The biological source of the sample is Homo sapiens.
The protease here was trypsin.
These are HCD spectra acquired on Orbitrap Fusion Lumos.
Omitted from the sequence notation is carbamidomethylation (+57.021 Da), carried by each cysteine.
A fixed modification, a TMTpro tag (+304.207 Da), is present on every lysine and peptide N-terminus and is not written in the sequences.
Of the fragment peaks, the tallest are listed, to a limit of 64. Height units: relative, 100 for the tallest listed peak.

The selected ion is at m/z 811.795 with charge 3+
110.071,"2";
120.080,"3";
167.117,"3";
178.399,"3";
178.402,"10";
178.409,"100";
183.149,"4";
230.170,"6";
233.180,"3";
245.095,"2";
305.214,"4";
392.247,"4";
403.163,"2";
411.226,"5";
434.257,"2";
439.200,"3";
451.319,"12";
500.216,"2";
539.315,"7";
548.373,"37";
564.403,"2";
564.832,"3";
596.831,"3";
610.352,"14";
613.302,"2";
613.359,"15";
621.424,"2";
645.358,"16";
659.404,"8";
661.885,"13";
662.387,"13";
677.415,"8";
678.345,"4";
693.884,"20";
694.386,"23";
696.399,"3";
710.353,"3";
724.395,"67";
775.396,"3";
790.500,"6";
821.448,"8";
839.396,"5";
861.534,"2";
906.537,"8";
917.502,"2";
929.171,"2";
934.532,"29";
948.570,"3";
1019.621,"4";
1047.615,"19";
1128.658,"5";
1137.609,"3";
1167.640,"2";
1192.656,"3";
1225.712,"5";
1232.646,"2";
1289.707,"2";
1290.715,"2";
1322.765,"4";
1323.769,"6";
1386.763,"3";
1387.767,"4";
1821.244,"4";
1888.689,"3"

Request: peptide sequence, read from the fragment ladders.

With a charge of 3+, the precursor at m/z 811.795 amounts to 2432.363 Da as a neutral molecule.

Here is the y series, read from the C-terminus and starting from water plus a proton (19.018):
y1 451.319: +432.301 = K(+304.21)
y2 548.373: +97.054 = P
y3 677.415: +129.042 = E
y4 790.500: +113.085 = L/I
y5 861.534: +71.034 = A
y6 948.570: +87.036 = S
y8 1192.656: +244.086 = a gap (could be D + E, or M(+15.99) + P, in either order)
y9 1289.707: +97.051 = P
y10 1386.763: +97.056 = P
From the last y ion to the intact peptide (MH+): 1046.61 = an unread stretch

In the b series, reading runs from the N-terminus and begins at a proton (1.007):
b1 392.247: +391.240 = S with the terminal +304.21
b2 539.315: +147.068 = F
b3 610.352: +71.037 = A
b4 724.395: +114.043 = N
b5 821.448: +97.053 = P
b6 934.532: +113.084 = L/I
b7 1047.615: +113.083 = L/I

Together the steps give SFANPLLPP<gap 244.086>SALEPK, with each open stretch written as its mass. L stands for leucine or isoleucine, which have the same mass.

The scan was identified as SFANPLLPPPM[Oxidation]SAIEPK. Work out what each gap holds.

244.086 = PM[Oxidation] (calculated 244.088)
Peptide mass: 2432.363 Da (calculated).

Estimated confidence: 99%
Fragment annotation: 120.080 (immonium F); 245.095 (PM[Oxidation] internal); 305.214 (tag ion); 392.247 (b1); 403.163 (PM[Oxidation]SA internal); 411.226 (AIEP internal); 439.200 (PPPM[Oxidation] internal); 451.319 (y1); 500.216 (PPM[Oxidation]SA internal); 539.315 (b2); 548.373 (y2); 564.832 (y8-CH4SO++); 596.831 (y8++); 610.352 (b3); 613.302 (PPM[Oxidation]SAI internal); 613.359 (y9-CH4SO++); 645.358 (y9++); 659.404 (y3-H2O); 661.885 (y10-CH4SO++); 662.387 (y10-CH4SO++ isotope); 677.415 (y3); 693.884 (y10++); 694.386 (y10++ isotope); 696.399 (a4); 724.395 (b4); 790.500 (y4); 821.448 (b5); 861.534 (y5); 906.537 (a6); 917.502 (b6-NH3); 934.532 (b6); 948.570 (y6); 1019.621 (a7); 1047.615 (b7); 1128.658 (y8-CH4SO); 1192.656 (y8); 1225.712 (y9-CH4SO); 1289.707 (y9); 1290.715 (y9 isotope); 1322.765 (y10-CH4SO); 1323.769 (y10-CH4SO isotope); 1386.763 (y10); 1387.767 (y10 isotope)